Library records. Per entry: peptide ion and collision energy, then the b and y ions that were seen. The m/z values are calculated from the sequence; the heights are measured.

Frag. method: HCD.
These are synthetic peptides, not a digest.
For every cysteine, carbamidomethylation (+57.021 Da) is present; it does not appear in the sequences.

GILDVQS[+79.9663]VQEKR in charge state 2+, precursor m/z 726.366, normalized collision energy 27
171.113	58	b2
175.119	48	y1
284.197	31	b3
303.214	41	y2
399.224	74	b4
432.257	24	y3
498.292	55	b5
527.258	44	y8(2+)
560.315	53	y4
584.772	74	y9(2+)
626.351	9	b6
641.314	100	y10(2+)
659.383	40	y5
826.382	54	y6
954.440	28	y7
1053.509	34	y8
1168.536	56	y9
1281.620	14	y10

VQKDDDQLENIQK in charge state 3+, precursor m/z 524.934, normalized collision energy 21
147.113	29	y1
228.134	21	b2
275.171	7	y2
351.159	14	b6(2+)
372.716	21	y6(2+)
415.188	43	b7(2+)
471.730	29	b8(2+)
494.259	7	y8(2+)
502.298	29	y4
536.251	14	b9(2+)
593.273	7	b10(2+)
631.341	100	y5
649.815	14	b11(2+)
673.333	100	y11(2+)
701.310	14	b6
713.844	14	b12(2+)
737.363	43	y12(2+)
744.425	57	y6
829.369	29	b7

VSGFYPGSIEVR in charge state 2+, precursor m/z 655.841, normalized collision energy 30
175.119	3	y1
187.108	7	b2
244.129	5	b3
274.187	5	y2
379.214	15	y7(2+)
391.198	8	b4
403.230	1	y3
460.745	8	y8(2+)
516.314	1	y4
554.261	3	b5
603.346	1	y5
660.367	6	y6
757.420	100	y7
920.484	21	y8
1067.552	2	y9
1124.573	8	y10
1211.605	4	y11

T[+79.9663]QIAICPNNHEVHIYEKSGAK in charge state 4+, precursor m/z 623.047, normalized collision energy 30
147.113	10	y1
448.248	8	y8(2+)
490.298	6	y5
516.777	11	y9(2+)
566.311	5	y10(2+)
574.957	18	y15(3+)
619.341	9	y6
628.300	52	y16(3+)
665.995	18	y17(3+)
689.674	33	y18(3+)
699.362	7	y12(2+)
727.369	15	y19(3+)
756.384	8	y13(2+)
782.404	17	y7
861.932	100	y15(2+)
895.488	8	y8
941.947	41	y16(2+)
998.489	11	y17(2+)
1032.547	5	y9
1034.007	6	y18(2+)

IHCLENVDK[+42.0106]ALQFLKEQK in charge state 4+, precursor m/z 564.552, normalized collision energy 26
147.113	3	y1
251.150	3	b2
275.171	3	y2
327.157	7	b5(2+)
384.179	11	b6(2+)
411.181	10	b3
425.587	11	y10(3+)
433.713	7	b7(2+)
460.764	2	y7(2+)
463.929	10	y11(3+)
496.952	13	y12(3+)
517.306	20	y8(2+)
524.265	13	b4
532.309	3	y4
552.824	38	y9(2+)
637.877	49	y10(2+)
645.393	2	y5
653.308	16	b5
695.390	100	y11(2+)
744.925	16	y12(2+)
767.350	41	b6
792.461	9	y6
801.946	12	y13(2+)
866.419	3	b7
920.520	3	y7
981.446	7	b8
1033.604	4	y8

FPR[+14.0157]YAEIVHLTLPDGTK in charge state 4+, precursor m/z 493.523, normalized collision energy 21
147.113	1	y1
259.134	21	y5(2+)
305.182	9	y3
325.176	5	b5(2+)
376.538	6	b9(3+)
389.698	7	b6(2+)
414.233	7	b10(3+)
420.209	4	y4
422.742	5	y8(2+)
447.915	14	b11(3+)
485.610	3	b12(3+)
491.272	5	y9(2+)
517.262	28	y5
540.806	5	y10(2+)
564.303	17	b9(2+)
576.321	8	y15(3+)
597.348	11	y11(2+)
608.672	100	y16(3+)
620.846	4	b10(2+)
630.346	7	y6
649.346	2	b5
661.869	10	y12(2+)
671.369	26	b11(2+)
697.388	3	y13(2+)
727.911	13	b12(2+)
731.393	11	y7
778.388	2	b6
844.477	3	y8
990.541	3	b8

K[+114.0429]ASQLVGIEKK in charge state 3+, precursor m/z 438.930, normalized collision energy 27
147.113	3	y1
265.140	3	b4(2+)
275.208	11	y2
287.682	10	y5(2+)
314.182	4	b2
321.682	3	b5(2+)
337.216	8	y6(2+)
371.216	1	b6(2+)
393.758	2	y7(2+)
404.250	8	y3
501.303	5	y9(2+)
517.334	6	y4
529.273	38	b4
536.822	4	y10(2+)
574.356	100	y5
642.357	52	b5
673.424	29	y6
741.425	3	b6
786.508	6	y7
798.447	2	b7

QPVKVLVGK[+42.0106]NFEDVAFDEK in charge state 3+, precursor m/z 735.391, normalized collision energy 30
147.113	22	y1
276.155	38	y2
325.187	2	b3
391.182	42	y3
538.251	46	y4
550.251	4	y9(2+)
609.288	71	y5
708.356	41	y6
821.524	52	b8
823.383	91	y7
907.496	7	b16(2+)
940.494	3	y16(2+)
952.426	100	y8
1099.494	50	y9
1213.537	43	y10
1440.664	7	y12

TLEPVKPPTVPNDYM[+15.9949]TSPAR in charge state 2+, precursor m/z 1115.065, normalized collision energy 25
215.139	3	b2
344.182	6	b3
441.234	5	b4
540.303	19	b5
668.398	18	b6
765.451	3	b7
781.369	15	y14(2+)
841.387	14	y7
845.417	21	y15(2+)
943.477	51	y17(2+)
943.964	33	b17(2+)
963.551	3	b9
1007.999	7	y18(2+)
1062.619	7	b10
1167.510	10	y10
1367.626	3	y12
1388.742	8	b13
1464.679	4	y13
1561.732	100	y14

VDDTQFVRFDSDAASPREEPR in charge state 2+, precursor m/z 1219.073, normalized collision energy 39
175.119	24	y1
215.103	7	b2
272.172	100	y2
330.130	14	b3
401.214	15	y3
431.177	12	b4
530.257	11	y4
559.236	11	b5
607.792	10	y11(2+)
706.304	11	b6
783.411	7	y6
805.373	4	b7
954.448	7	b17(2+)
961.474	14	b8
1012.517	32	y9
1054.511	10	y18(2+)
1083.490	10	b19(2+)
1112.025	12	y19(2+)
1132.017	9	b20(2+)
1214.576	11	y11
1223.569	41	b10
1425.628	35	b12
1654.734	6	b15

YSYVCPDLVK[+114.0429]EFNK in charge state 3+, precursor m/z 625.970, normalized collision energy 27
131.081	5	y2(2+)
147.113	23	y1
251.103	95	b2
261.156	56	y2
414.166	14	b3
513.234	12	b4
602.322	38	y9(2+)
682.337	100	y10(2+)
731.872	11	y11(2+)
779.405	39	y5
813.403	21	y12(2+)
856.919	18	y13(2+)
878.473	25	y6
991.557	15	y7
1106.584	15	y8
1203.637	89	y9

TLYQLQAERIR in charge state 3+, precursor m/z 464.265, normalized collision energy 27
175.119	1	y1
215.139	7	b2
386.725	2	y6(2+)
443.267	7	y7(2+)
507.296	14	y8(2+)
588.828	100	y9(2+)
645.370	7	y10(2+)

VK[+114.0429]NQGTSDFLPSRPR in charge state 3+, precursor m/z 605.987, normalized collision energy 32
175.119	3	y1
272.172	3	y2
306.682	6	y5(2+)
342.214	4	b2
363.224	1	y6(2+)
436.759	18	y7(2+)
456.257	4	b3
494.272	2	y8(2+)
537.788	3	y9(2+)
584.315	2	b4
588.312	5	y10(2+)
612.358	11	y5
616.823	34	y11(2+)
680.852	22	y12(2+)
725.442	1	y6
737.873	100	y13(2+)
858.942	16	y14(2+)
872.510	5	y7
944.443	1	b8
1074.569	1	y9